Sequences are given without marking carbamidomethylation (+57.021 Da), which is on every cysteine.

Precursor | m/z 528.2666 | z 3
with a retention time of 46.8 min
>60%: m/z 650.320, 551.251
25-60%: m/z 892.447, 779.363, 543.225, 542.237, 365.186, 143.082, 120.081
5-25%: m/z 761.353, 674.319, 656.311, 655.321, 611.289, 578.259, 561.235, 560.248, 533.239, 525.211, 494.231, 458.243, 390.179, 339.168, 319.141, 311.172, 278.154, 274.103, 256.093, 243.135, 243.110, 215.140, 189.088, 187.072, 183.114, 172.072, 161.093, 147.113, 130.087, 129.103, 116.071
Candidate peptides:
1. STFGNALIEVGESMK, probability 99%
Elemental formula: C68H111N17O24S
Matched intensity: 75%
Protein: Endophilin-A3 (SH3GL3, Q99963)
Order taken from the database: S1-T2, F3-A6
Peak identities: 551.251 is y(5) | 650.320 is y(6) | 365.186 is y(3) | 779.363 is y(7) | 120.081 is imm F | 892.447 is y(8) | 761.353 is y(7)-H2O | 147.113 is y(1) | 274.103 is internal GES | 161.093 is a(2) | 561.235 is b(6)-NH3 | 189.088 is b(2) | 578.259 is b(6) | 243.135 is internal IE | 319.141 is internal FGN | 278.154 is y(2) | 187.072 is internal GE | 560.248 is b(6)-H2O | 129.103 is y(1)-H2O | 390.179 is internal FGNA | 215.140 is internal IE-CO | 243.110 is internal GNA | 256.093 is internal GES-H2O | 130.087 is y(1)-NH3 | 674.319 is b(7)-NH3 | 494.231 is y(4) | 533.239 is y(5)-H2O | 172.072 is internal GN

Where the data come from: The sample comes from Homo sapiens. Fragment ions were generated by HCD.